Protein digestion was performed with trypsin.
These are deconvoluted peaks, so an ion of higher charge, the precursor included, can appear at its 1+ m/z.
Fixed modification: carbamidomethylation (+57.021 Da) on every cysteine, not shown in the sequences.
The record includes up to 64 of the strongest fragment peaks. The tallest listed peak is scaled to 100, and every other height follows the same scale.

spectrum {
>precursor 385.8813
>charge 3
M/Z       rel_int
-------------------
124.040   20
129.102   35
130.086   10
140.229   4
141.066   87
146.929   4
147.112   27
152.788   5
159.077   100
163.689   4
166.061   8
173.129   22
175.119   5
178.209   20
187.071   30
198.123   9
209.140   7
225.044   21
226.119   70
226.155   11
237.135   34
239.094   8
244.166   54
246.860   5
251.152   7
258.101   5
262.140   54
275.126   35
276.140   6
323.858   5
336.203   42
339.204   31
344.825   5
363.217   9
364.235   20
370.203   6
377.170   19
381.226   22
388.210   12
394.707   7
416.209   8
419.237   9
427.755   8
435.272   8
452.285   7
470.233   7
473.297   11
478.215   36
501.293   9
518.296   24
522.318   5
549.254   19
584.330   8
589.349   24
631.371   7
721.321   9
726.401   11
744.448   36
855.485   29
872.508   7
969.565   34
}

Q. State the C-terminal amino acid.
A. K (lysine).

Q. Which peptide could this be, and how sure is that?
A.
1) GEPQIIHHPK (99%)

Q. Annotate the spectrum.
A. y1-H2O = 129.10, y1-NH3 = 130.09, y1 = 147.11, a2 = 159.08, b2 = 187.07, y2-H2O = 226.16, y2 = 244.17, y8^3 = 323.86, int PQI = 339.20, y3-H2O = 363.22, int IIH = 364.24, y3 = 381.23, b7^2 = 388.21, int PQII = 452.29, int IIHH = 501.29, int PQIIH = 589.35, y5 = 631.37, int PQIIHH = 726.40, y6 = 744.45, y7-NH3 = 855.49, y7 = 872.51, y8 = 969.57